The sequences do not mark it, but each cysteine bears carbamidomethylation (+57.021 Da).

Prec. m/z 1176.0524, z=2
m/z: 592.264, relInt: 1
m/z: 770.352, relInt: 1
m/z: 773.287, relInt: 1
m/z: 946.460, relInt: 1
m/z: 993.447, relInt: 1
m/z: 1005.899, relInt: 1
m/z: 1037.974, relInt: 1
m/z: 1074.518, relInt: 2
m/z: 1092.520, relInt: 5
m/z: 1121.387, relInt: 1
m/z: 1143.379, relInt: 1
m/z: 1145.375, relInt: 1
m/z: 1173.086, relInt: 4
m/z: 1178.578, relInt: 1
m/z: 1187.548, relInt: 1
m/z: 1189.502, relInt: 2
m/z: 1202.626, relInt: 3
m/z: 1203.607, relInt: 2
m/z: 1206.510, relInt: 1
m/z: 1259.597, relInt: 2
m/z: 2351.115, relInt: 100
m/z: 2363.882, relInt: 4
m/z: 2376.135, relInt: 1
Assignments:
mz,ion
592.264,b5
946.460,y9
993.447,b9
1037.974,y20++
1074.518,b10-H2O
1092.520,b10
1259.597,y12
Top candidate: YLAEDSNISVPSEPSSPQSSTR
Estimated confidence: tentative, 60%
Other contenders: anything else, tentative, 40%

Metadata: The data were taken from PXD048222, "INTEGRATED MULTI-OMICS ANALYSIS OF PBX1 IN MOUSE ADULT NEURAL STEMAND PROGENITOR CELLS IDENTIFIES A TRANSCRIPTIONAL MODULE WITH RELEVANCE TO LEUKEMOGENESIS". Sample: Mus musculus. Proteolysis: trypsin. Instrument for these spectra: timsTOF Pro 2. These are deconvoluted peaks, so an ion of higher charge, the precursor included, can appear at its 1+ m/z.